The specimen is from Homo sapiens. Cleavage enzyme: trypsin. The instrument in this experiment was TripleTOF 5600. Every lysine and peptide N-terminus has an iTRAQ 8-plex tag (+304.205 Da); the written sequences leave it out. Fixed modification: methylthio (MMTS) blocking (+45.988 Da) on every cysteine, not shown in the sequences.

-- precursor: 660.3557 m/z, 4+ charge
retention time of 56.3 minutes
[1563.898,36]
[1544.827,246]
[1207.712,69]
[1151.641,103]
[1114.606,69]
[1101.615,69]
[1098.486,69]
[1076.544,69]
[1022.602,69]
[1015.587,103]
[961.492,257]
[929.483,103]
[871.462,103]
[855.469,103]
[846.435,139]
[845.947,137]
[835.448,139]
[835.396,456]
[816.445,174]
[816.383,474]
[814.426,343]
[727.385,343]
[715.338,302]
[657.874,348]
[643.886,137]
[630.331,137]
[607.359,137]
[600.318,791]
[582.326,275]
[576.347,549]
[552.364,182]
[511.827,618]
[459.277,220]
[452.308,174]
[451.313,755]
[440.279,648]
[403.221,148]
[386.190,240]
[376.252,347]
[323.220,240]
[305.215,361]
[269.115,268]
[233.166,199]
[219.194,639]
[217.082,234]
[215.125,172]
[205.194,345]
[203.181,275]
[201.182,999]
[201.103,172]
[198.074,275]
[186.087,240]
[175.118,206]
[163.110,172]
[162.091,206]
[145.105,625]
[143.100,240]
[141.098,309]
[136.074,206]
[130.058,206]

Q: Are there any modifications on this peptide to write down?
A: Nope.

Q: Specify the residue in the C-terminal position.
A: The residue is lysine (K).

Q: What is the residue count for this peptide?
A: Peptide length = 14 residues.

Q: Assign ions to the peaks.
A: 451.313 y1 +K, 600.318 y2 +C, 715.338 y3 +D, 816.383 y4 +T, 929.483 y5 +I, 1076.544 y6 +F, 511.827 b4^2, 576.347 b5^2 +E, 657.874 b6^2 +Y, 855.469 b9^2 +FTF, 1544.827 b8-18, 136.074 immonium Y, 305.215 tag ion

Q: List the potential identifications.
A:
- KIGDEYFTFITDCK, confident